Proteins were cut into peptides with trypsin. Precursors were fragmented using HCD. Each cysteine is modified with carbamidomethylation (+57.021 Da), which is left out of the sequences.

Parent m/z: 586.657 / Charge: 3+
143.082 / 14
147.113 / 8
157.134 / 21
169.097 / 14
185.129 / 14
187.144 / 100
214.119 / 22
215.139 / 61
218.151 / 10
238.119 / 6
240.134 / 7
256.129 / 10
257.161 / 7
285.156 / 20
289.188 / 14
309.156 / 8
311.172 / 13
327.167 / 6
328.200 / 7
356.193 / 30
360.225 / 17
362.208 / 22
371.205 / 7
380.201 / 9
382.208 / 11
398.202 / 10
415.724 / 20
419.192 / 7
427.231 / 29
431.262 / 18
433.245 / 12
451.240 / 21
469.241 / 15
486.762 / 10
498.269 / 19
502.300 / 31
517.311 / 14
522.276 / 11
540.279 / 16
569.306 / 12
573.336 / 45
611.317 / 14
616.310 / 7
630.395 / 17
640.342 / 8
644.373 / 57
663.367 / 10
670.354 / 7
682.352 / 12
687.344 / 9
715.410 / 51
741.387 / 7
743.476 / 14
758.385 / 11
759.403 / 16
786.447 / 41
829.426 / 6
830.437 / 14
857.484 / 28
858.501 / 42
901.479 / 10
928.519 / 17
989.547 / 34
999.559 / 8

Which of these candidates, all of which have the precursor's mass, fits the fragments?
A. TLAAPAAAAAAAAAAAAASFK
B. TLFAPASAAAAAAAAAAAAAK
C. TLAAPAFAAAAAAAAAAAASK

Result: B, TLFAPASAAAAAAAAAAAAAK. b and y ion matches: 2 for A, 20 for B and 2 for C.

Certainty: near certain, 99%
Peak identities: 143.082: int. AA, 147.113: y1, 169.097: int. AP, 187.144: a2, 214.119: int. AAA, 215.139: b2, 218.151: y2, 238.119: int. PAS-H2O, 240.134: int. APA, 256.129: int. PAS, 285.156: int. AAAA, 289.188: y3, 327.167: int. APAS, 360.225: y4, 362.208: b3, 398.202: int. PASAA, 431.262: y5, 433.245: b4, 469.241: int. PASAAA, 502.300: y6, 573.336: y7, 644.373: y8, 663.367: y17 2+, 670.354: b7-H2O, 715.410: y9, 741.387: b8-H2O, 759.403: b8, 786.447: y10, 830.437: b9, 857.484: y11, 901.479: b10, 928.519: y12, 999.559: y13